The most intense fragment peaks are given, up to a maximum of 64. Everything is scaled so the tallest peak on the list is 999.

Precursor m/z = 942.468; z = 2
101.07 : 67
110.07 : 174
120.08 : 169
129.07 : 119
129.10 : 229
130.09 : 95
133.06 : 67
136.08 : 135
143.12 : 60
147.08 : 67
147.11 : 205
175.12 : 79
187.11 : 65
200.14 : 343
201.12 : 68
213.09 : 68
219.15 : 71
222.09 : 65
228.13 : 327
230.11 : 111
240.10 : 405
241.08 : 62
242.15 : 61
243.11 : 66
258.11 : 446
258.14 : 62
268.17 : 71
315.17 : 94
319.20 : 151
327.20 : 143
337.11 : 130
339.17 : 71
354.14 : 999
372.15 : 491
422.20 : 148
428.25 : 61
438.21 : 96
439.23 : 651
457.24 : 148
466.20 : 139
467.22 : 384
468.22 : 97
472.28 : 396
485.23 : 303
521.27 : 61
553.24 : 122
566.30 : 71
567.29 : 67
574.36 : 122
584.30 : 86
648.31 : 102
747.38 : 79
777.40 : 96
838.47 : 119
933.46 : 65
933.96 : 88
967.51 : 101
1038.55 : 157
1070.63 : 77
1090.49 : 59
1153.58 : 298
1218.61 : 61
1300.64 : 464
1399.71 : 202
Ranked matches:
* EQNIVFN(+0.98)AETYSNLIK 99%
Modifications: deamidation on N7
Elemental formula: C84H130N20O29
Share of listed intensity explained: 66%
Backbone bonds with an ion: 10 of 15
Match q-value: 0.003
Organism: Homo sapiens
Observed mass: 1882.921 Da
Stretches of unproven order: E1-Q2, T10-Y11, S12-I15
Peak assignments: 147.11 y1, 574.36 y5, 838.47 y7, 967.51 y8, 1038.55 y9, 1153.58 y10, 1300.64 y11, 1399.71 y12, 258.11 b2, 372.15 b3, 485.23 b4, 584.30 b5, 129.10 y1-18, 130.09 y1-17, 240.10 b2-18, 241.08 b2-17, 354.14 b3-18, 467.22 b4-18, 566.30 b5-18, 230.11 a2, 457.24 a4, 933.46 precursor-18^2, 933.96 precursor-17^2, 200.14 internal NI-28, 228.13 internal NI, 243.11 internal QN, 315.17 internal SNL, 327.20 internal NIV, 428.25 internal SNLI, 101.07 immonium Q, 120.08 immonium F, 136.08 immonium Y

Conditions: The analysed material came from Homo sapiens. Recorded for this sample: material: CD4+ T helper cells (TH0 culture); treatment: UV crosslinking; extract: oligo-dT RNA interactome capture eluate, RNase treated. The digesting enzyme was trypsin. Run on Q Exactive HF, fragmented with HCD.